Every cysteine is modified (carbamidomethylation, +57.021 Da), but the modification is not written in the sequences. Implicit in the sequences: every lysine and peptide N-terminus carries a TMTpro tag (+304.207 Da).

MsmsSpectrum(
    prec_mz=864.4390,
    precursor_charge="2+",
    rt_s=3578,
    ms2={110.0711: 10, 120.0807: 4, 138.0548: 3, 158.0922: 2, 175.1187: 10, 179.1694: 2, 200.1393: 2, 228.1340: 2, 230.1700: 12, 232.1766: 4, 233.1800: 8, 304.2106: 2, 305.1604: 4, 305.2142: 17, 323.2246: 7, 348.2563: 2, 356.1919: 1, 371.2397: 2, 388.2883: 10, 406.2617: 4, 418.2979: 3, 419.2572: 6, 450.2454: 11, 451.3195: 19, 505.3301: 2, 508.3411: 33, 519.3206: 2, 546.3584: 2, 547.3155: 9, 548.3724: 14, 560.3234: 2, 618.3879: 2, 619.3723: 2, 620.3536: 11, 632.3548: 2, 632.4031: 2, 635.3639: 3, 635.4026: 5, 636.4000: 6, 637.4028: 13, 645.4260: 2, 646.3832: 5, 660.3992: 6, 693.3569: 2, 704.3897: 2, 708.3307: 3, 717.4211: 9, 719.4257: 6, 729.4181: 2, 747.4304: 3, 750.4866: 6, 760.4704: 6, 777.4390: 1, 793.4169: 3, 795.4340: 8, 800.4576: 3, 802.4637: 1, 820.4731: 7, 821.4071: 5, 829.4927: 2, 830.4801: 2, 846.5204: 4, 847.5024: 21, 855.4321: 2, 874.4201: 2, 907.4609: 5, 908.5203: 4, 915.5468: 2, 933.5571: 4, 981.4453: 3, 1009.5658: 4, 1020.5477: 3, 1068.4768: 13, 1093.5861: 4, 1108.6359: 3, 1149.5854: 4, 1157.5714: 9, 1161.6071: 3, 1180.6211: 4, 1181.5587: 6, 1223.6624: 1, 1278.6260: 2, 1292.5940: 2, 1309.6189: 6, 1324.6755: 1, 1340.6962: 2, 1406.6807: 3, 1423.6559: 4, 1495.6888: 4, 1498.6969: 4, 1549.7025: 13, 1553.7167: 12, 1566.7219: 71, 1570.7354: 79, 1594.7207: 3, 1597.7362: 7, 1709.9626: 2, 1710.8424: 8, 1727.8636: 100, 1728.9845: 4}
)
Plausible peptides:
1. NQISCIEEGAFR - 99%
Modifications: only the fixed ones
Molecular formula: C67[13C]7H119N19[15N]2O24S
Explained intensity: 31%
Bond coverage: 10 of 11
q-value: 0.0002
Measured neutral mass: 1726.863 Da
Annotated peaks: 175.1187 is y1 | 450.2454 is y4 | 708.3307 is y6 | 821.4071 is y7 | 981.4453 is y8 | 1068.4768 is y9 | 1181.5587 is y10 | 1309.6189 is y11 | 419.2572 is b1 | 547.3155 is b2 | 660.3992 is b3 | 747.4304 is b4 | 907.4609 is b5 | 1020.5477 is b6 | 1149.5854 is b7 | 1278.6260 is b8 | 1406.6807 is b10 | 158.0922 is y1-NH3 | 305.1604 is y2-NH3 | 1292.5940 is y11-NH3 | 729.4181 is b4-H2O | 519.3206 is a2 | 632.4031 is a3 | 855.4321 is p-H2O++ | 1727.8636 is p | 120.0807 is F immonium | 305.2142 is intact tag

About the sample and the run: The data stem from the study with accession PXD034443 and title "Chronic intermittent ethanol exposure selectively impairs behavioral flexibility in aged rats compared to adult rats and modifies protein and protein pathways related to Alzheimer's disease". The sample analysed here came from Rattus norvegicus. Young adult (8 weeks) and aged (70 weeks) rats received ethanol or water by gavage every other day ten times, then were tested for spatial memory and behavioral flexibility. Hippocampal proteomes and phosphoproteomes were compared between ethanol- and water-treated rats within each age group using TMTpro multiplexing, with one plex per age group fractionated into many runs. The proteins had been digested by trypsin. Spectrometer: Q Exactive HF.